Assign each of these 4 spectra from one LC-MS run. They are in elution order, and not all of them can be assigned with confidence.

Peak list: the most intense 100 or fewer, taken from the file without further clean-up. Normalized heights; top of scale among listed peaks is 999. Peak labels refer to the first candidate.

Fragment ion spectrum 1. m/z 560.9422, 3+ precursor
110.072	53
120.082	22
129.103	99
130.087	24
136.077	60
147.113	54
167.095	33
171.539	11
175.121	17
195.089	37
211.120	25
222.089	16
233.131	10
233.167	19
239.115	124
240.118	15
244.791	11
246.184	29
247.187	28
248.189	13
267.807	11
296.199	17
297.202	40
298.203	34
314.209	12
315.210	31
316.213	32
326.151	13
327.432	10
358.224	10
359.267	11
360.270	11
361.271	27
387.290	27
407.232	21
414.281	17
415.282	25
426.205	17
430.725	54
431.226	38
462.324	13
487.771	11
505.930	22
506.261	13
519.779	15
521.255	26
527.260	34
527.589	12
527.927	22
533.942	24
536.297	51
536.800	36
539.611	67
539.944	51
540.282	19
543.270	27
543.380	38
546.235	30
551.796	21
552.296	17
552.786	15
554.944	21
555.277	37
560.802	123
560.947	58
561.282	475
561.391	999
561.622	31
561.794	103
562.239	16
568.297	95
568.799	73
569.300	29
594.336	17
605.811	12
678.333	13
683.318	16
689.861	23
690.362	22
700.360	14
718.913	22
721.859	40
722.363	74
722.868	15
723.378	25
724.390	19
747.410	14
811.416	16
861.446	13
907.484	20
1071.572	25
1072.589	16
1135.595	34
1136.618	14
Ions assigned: y1 +K at 147.113 | y3 +PY at 407.232 | y5 +EM[Oxidation] at 683.318 | y6 +K at 811.416 | y9²⁺ +GGL at 519.779 | y10 +P at 1135.595 | y10²⁺ at 568.297 | y12²⁺ +GY at 678.333 | y13²⁺ +S at 721.859 | y14³⁺ +H at 527.260 | b2 +TH at 239.115 | b3 +S at 326.151 | b5 +GY at 546.235 | y1-H2O at 129.103 | y1-NH3 at 130.087 | y6-CH4SO at 747.410 | y7-NH3 at 907.484 | y9-CH4SO²⁺ at 487.771 | y10-CH4SO²⁺ at 536.297 | y13-CH4SO²⁺ at 689.861 | b11-H2O²⁺ at 555.277 | a2 at 211.120 | p-CH4SO³⁺ at 539.611 | p-H2O³⁺ at 554.944 | p³⁺ at 560.947 | immonium H at 110.072 | immonium Y at 136.077 | b2 isotope at 240.118 | y10-CH4SO²⁺ isotope at 536.800 | p-CH4SO³⁺ isotope at 539.944 | p-CH4SO³⁺ 2nd isotope at 540.282 | y10²⁺ isotope at 568.799 | y10²⁺ 2nd isotope at 569.300 | y13-CH4SO²⁺ isotope at 690.362
Match: THSGYPGGLKEM[Oxidation]PYK
Posterior probability: 0.99
Lower-ranked matches: none close

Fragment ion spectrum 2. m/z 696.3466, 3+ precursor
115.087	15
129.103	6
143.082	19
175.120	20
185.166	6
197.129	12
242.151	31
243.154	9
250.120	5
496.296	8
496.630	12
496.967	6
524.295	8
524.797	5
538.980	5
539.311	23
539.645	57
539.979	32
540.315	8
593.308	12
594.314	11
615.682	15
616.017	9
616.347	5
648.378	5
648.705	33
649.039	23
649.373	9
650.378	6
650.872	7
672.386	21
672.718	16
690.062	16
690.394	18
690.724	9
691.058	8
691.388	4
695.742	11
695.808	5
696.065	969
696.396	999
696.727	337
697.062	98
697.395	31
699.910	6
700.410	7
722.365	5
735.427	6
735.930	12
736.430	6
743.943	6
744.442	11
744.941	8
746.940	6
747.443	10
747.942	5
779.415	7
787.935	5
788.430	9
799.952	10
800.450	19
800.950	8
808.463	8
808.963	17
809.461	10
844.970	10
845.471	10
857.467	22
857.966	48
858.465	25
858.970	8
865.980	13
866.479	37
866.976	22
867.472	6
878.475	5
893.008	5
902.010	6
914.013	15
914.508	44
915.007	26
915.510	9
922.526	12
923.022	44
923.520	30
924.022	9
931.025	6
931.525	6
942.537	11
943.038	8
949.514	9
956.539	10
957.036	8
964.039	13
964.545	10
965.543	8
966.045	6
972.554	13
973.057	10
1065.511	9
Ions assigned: y1 +R at 175.120 | y6 at 722.365 | a2 at 250.120
Match: NYQTM[Oxidation]LDLNAGKGPVYMR
Posterior probability: 0.60
Lower-ranked matches: other [0.40]

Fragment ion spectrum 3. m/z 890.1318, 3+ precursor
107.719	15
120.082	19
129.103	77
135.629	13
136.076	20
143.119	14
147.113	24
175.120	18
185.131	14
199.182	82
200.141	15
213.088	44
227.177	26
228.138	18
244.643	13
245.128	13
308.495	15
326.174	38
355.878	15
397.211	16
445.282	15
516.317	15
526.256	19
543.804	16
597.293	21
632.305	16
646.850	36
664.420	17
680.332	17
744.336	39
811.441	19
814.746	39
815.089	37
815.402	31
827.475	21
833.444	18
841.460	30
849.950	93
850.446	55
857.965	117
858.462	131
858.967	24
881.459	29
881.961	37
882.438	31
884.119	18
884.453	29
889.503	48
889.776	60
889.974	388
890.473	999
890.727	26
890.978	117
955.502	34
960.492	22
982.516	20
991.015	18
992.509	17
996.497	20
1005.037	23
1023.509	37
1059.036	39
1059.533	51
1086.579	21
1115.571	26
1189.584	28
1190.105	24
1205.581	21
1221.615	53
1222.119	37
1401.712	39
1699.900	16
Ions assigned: y1 +R at 175.120 | y5 at 664.420 | y6 +Y at 827.475 | y9²⁺ +GTT at 543.804 | y12 +SNN at 1401.712 | y15²⁺ +PTV at 849.950 | y18²⁺ +EAM[Oxidation] at 1023.509 | y19²⁺ +A at 1059.036 | y20²⁺ +L at 1115.571 | y22²⁺ +PD at 1221.615 | y22³⁺ at 814.746 | b2 +II at 227.177 | y3-NH3²⁺ at 200.141 | a2 at 199.182 | p-H2O³⁺ at 884.119 | internal IPD at 326.174 | internal PDLA at 397.211 | internal PDLAE at 526.256 | internal PDLAEA at 597.293 | immonium F at 120.082 | immonium Y at 136.076 | y15²⁺ isotope at 850.446 | p-H2O³⁺ isotope at 884.453 | y19²⁺ isotope at 1059.533 | y22²⁺ isotope at 1222.119
Match: IIPDLAEAM[Oxidation]PTVSNNGTTYTFKLR
Posterior probability: 0.90
Lower-ranked matches: none close

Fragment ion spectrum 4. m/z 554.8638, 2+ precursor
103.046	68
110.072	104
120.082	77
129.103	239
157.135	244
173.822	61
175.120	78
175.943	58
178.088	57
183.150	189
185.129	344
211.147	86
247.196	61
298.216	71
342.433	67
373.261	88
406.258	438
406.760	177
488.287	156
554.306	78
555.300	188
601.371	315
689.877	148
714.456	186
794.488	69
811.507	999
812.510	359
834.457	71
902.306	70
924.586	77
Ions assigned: y1 +R at 175.120 | y3 +VV at 373.261 | y4 +D at 488.287 | y5 +L at 601.371 | y6 +I at 714.456 | y7 +P at 811.507 | y7²⁺ at 406.258 | y8 +L at 924.586 | b2 +AL at 185.129 | b3 +L at 298.216 | y7-NH3 at 794.488 | a2 at 157.135 | internal LP-CO at 183.150 | internal LP at 211.147 | y7²⁺ isotope at 406.760 | y7 isotope at 812.510
Match: ALLPILDVVR
Posterior probability: 0.99
Lower-ranked matches: none close

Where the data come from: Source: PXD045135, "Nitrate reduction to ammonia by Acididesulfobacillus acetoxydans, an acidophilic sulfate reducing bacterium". Derived from Acididesulfobacillus acetoxydans. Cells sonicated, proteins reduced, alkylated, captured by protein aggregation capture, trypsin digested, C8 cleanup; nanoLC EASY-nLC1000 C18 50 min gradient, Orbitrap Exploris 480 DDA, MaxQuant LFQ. Digestion enzyme: trypsin. Data were collected with HCD fragmentation on Orbitrap Exploris 480.